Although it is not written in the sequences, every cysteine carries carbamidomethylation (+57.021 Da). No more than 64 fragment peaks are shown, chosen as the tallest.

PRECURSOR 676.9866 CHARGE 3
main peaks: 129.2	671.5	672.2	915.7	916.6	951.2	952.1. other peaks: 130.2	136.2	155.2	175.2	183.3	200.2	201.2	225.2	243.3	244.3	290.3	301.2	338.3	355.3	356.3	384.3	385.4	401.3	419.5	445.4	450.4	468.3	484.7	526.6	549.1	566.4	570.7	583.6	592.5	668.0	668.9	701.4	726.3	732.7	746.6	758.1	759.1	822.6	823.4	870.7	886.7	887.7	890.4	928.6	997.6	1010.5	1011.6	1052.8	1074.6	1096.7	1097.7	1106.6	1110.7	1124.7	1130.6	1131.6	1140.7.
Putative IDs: {"KAGEEIRDQLYCFEDR": 0.99}
Chemical formula: C86H133N25O30S | Precursor mass error: +0.4 ppm | Explained intensity: 49% | Cleavages seen: 12 of 15 | Observed mass: 2027.938 Da | Order not fixed by the main ion series: R7-D8, Q9-L10, F13-E14
Annotated peaks:
- 951.2: y15^2
- 915.7: y14^2
- 129.2: b3^2
- 549.1: y12^3 or y4-NH3
- 758.1: y11^2
- 175.2: y1
- 290.3: y2
- 822.6: y12^2
- 726.3: y5
- 870.7: b14^2
- 136.2: immonium Y
- 200.2: b2
- 450.4: b8^2
- 566.4: y4
- 701.4: y10^2
- 732.7: b12^2
- 1130.6: y8
- 1131.6: y8+i
- 1140.7: b10

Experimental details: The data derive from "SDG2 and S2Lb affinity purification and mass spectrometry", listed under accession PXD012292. organism=Arabidopsis thaliana. Conditions of this sample: material: seedlings; time: 10 days old. Digestion of the proteins employed trypsin. Instrument | Orbitrap Fusion. Fragment m/z values are accurate only to about 0.5.